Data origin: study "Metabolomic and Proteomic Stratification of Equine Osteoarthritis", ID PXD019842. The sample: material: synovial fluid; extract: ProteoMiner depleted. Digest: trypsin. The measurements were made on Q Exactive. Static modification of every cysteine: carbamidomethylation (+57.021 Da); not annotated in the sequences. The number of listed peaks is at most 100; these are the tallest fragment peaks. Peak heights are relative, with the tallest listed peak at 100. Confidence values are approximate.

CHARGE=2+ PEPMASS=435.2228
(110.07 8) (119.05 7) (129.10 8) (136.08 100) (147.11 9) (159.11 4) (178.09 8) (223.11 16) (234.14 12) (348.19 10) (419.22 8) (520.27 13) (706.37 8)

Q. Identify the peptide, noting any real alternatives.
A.
  YSVTANSK 99%

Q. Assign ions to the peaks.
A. 147.11 y1, 234.14 y2, 348.19 y3, 419.22 y4, 520.27 y5, 706.37 y7, 129.10 y1-H2O, 223.11 a2, 136.08 imm Y

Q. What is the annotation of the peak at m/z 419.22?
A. Assignment for m/z 419.22: y4, i.e. the last 4 residues (ANSK), charge 1+.

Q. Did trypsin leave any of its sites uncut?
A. The peptide contains none.